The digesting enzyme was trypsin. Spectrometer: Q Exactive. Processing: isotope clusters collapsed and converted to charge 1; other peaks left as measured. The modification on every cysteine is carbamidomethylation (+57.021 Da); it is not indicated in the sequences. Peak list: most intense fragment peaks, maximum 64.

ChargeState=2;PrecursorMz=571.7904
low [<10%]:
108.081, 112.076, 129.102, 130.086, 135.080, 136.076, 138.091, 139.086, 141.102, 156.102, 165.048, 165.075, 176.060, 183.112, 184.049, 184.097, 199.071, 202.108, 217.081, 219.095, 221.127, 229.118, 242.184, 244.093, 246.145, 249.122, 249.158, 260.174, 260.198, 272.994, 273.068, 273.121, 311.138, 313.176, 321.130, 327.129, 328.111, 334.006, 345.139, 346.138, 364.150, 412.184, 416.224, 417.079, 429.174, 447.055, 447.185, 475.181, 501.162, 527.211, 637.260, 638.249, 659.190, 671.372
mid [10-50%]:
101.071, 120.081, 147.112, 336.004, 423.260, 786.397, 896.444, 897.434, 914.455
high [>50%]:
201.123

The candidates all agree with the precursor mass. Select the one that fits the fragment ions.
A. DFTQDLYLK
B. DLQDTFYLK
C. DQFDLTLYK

Choice B (DLQDTFYLK).

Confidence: confident
Peak annotations:
y1 147.112
y2 260.198
y3 423.260
y5 671.372
y6 786.397
y7 914.455
b2 229.118
y1-H2O 129.102
y1-NH3 130.086
y2-H2O 242.184
y7-H2O 896.444
y7-NH3 897.434
a2 201.123
int(DT-H2O) 199.071
int(DT) 217.081
int(TF-CO) 221.127
int(QD) 244.093
int(TF) 249.122
int(FY) 311.138
int(QDT-H2O) 327.129
int(QDT) 345.139
int(DTF-H2O) 346.138
int(DTF) 364.150
int(TFY) 412.184
int(DTFY) 527.211
imm(Q) 101.071
imm(F) 120.081
imm(Y) 136.076